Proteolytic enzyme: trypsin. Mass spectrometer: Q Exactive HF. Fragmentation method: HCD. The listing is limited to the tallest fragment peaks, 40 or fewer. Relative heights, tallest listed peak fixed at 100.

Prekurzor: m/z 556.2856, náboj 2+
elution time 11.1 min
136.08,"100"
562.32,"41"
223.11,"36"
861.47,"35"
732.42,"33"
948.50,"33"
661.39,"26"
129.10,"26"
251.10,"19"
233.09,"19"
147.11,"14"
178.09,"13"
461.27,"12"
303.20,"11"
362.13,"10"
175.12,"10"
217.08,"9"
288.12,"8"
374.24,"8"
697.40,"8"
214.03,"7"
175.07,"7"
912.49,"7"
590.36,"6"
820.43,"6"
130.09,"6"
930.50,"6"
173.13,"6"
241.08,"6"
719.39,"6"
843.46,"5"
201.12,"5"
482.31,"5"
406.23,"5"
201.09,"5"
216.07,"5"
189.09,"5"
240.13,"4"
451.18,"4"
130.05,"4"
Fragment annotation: [(147.11, "y1"), (303.20, "y3"), (374.24, "y4"), (461.27, "y5"), (562.32, "y6"), (661.39, "y7"), (732.42, "y8"), (861.47, "y9"), (948.50, "y10"), (251.10, "b2"), (451.18, "b4"), (129.10, "y1-H2O"), (130.09, "y1-NH3"), (843.46, "y9-H2O"), (930.50, "y10-H2O"), (233.09, "b2-H2O"), (362.13, "b3-H2O"), (223.11, "a2"), (173.13, "internal VT-CO"), (189.09, "internal TS"), (201.09, "internal EA"), (201.12, "internal VT"), (217.08, "internal SE"), (288.12, "internal SEA"), (136.08, "imm. Y")]
Interpretation: YSEAVTSAGVK
Chance of being right: 99%
Modified residues: none
Chemical formula: C48H78N12O18
Calculated mass: 1110.5557 Da
Precursor mass error: +0.8 ppm
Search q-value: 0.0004
Order taken from the database: G9-V10